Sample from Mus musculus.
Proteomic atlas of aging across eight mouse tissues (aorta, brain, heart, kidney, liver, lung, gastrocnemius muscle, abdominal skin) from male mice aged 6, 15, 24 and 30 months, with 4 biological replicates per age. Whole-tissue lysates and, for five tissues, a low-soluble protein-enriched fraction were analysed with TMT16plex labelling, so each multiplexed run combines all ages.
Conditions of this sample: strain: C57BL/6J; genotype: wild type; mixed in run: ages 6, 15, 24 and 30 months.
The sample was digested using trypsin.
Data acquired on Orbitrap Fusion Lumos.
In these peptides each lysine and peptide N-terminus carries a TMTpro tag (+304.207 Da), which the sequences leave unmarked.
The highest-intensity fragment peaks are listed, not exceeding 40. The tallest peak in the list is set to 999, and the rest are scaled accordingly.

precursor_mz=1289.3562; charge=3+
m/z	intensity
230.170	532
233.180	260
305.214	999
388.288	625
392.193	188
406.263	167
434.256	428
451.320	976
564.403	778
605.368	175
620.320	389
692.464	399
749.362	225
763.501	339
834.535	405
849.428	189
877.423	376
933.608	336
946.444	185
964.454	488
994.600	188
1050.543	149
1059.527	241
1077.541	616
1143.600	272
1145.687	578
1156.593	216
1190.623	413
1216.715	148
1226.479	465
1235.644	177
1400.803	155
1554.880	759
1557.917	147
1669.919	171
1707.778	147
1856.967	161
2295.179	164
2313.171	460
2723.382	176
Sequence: EGEEQSLLAEEADSSKPGPSAPDVAAQLK (prob. 0.99)
Formula: C148[13C]21H276N36[15N]6O59
Explained intensity: 69%
Source protein: E3 ubiquitin-protein ligase UBR5 (Ubr5, Q80TP3)
Residues: 2115-2143
Residues whose order the peaks leave open: G2-E3, A9-K16, P17-G18, P19-S20, P22-D23
Ion assignments:
305.214 cleaved tag
451.320 y1
564.403 y2
1554.880 y13
1077.541 b7
1145.687 y8
964.454 b6
434.256 b1
1190.623 b8
834.535 y5
692.464 y3
620.320 b3
877.423 b5
763.501 y4
933.608 y6
1059.527 b7-H2O
749.362 b4
1156.593 b16++
849.428 a5
946.444 b6-H2O
406.263 a1
1400.803 y11
1216.715 y9